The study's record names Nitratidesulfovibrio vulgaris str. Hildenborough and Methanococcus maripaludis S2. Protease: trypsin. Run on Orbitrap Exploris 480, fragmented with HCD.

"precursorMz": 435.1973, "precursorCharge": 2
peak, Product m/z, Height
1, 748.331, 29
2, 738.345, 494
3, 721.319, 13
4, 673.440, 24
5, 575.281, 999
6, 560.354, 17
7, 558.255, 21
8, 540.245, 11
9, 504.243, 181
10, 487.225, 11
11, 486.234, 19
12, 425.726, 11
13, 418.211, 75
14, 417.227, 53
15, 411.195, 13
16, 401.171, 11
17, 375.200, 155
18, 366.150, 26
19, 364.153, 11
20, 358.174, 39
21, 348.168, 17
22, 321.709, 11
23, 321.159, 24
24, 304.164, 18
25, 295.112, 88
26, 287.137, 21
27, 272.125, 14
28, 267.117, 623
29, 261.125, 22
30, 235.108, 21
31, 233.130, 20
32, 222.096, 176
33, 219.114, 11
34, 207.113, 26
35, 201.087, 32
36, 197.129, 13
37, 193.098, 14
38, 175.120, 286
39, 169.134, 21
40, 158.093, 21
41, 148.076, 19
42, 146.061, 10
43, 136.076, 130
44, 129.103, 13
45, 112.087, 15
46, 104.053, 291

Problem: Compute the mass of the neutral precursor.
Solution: (m/z − 1.00728) × 2 = 868.380 Da.

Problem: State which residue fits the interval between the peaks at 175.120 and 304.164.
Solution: The step is 129.044; glutamate (E) has residue mass 129.043 and matches it.

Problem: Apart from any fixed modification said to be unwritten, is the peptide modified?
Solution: No, nothing to report.

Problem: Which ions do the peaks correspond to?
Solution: 104.053 [M immonium], 112.087 [R-NH3 immonium], 136.076 [Y immonium], 158.093 [y1-NH3], 175.120 [y1], 201.087 [internal AE], 207.113 [internal YA-CO], 235.108 [internal YA], 267.117 [a2], 272.125 [internal AEA], 287.137 [y2-NH3], 295.112 [b2], 304.164 [y2], 358.174 [y3-NH3], 364.153 [internal YAE], 366.150 [b3], 375.200 [y3], 401.171 [internal AEAE], 486.234 [y4-H2O], 504.243 [y4], 558.255 [y5-NH3], 575.281 [y5], 721.319 [y6-NH3], 738.345 [y6]

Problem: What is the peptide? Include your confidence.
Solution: MYAEAER 0.99

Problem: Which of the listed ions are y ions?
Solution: y1, y2, y3, y4, y5 and y6.

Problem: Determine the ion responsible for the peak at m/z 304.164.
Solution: The peak at m/z 304.164 comes from y2, that is, the last 2 residues (ER), charge 1+.

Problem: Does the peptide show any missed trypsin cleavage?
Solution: None present.

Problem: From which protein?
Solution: Reductase, iron-sulfur binding subunit, putative (DVU_1289, Q72CJ4, Nitratidesulfovibrio vulgaris), residues 309 to 315.